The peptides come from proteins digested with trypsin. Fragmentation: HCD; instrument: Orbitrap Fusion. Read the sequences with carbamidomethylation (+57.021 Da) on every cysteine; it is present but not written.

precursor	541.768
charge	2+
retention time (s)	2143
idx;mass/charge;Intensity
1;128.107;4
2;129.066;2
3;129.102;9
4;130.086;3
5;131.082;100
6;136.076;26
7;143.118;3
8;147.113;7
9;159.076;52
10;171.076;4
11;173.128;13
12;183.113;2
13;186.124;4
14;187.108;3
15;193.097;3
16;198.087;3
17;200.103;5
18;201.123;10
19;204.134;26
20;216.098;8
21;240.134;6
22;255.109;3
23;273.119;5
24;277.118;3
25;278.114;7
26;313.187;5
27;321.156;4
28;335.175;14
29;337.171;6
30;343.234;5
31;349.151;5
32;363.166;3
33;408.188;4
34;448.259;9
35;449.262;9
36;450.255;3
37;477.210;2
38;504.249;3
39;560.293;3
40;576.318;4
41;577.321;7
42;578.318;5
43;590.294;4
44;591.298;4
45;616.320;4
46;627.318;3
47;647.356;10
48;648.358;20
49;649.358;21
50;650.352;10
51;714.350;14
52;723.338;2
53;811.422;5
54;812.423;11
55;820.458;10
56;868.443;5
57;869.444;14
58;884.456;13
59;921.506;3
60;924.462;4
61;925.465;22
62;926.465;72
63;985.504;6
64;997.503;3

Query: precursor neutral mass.
With 1.00728 as the proton mass, (m/z − 1.00728) × 2 = 1081.521 Da.

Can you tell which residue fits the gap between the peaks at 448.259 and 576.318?
The peaks are 128.059 apart, matching glutamine (Q) with residue mass 128.059.

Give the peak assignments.
147.113 [y1], 204.134 [y2], 335.175 [y3], 448.259 [y4], 576.318 [y5], 647.356 [y6], 924.462 [y9], 159.076 [b2], 216.098 [b3], 273.119 [b4], 129.102 [y1-H2O], 130.086 [y1-NH3], 186.124 [y2-H2O], 187.108 [y2-NH3], 198.087 [b3-H2O], 255.109 [b4-H2O], 131.082 [a2], 129.066 [internal AG], 200.103 [internal AQ], 278.114 [internal GGY], 313.187 [internal AQL], 349.151 [internal AGGY], 363.166 [internal YAQ], 136.076 [Y immonium]

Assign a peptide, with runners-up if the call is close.
SAGGYAQLMGK
P(correct): 99%
Other contenders: nothing close